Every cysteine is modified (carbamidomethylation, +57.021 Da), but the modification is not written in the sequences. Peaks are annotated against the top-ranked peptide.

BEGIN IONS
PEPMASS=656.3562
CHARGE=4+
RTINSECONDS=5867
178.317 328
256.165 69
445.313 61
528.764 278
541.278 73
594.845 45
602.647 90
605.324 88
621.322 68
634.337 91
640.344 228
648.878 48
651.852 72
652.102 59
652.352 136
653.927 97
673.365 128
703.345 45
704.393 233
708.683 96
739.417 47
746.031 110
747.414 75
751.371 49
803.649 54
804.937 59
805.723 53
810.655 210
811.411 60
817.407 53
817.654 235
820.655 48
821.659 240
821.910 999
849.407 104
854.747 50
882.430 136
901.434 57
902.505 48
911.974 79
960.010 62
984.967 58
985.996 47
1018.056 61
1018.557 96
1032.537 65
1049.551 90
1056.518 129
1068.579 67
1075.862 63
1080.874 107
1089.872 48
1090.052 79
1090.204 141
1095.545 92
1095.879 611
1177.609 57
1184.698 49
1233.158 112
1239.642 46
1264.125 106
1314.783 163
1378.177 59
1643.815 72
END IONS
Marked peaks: 605.324 -> y5; 704.393 -> y6; 902.505 -> z8; 1032.537 -> z19++; 1090.052 -> z20++; 1239.642 -> z23++; 602.647 -> b17+++; 960.010 -> b18++; 640.344 -> b18+++; 673.365 -> b19+++; 445.313 -> c4; 594.845 -> c11++; 747.414 -> c14++; 911.974 -> c17++; 1018.056 -> c19++; 1068.579 -> c20++; 1233.158 -> c23++; 651.852 -> precursor-H2O++++; 652.102 -> precursor-NH3++++; 652.352 -> precursor-NH3++++ isotope; 1018.557 -> c19++ isotope
Hits:
1. KTVVDGIAHIHASFNNTIVTITDR (90%)
Formula: C115H188N34O36
Monoisotopic mass: 2621.3925 Da
Explained intensity: 25%
Bond coverage: 11 of 23
Measured neutral mass: 2621.396 Da
Order not fixed by the main ion series: T2-V4, G6-H11, A12-F14, I21-D23

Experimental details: Sample details: organism: Homo sapiens; method: Orbitrap Fusion Lumos, trypsin digest, EThcD. Enzyme used for proteolysis: trypsin. Precursor fragmentation: EThcD.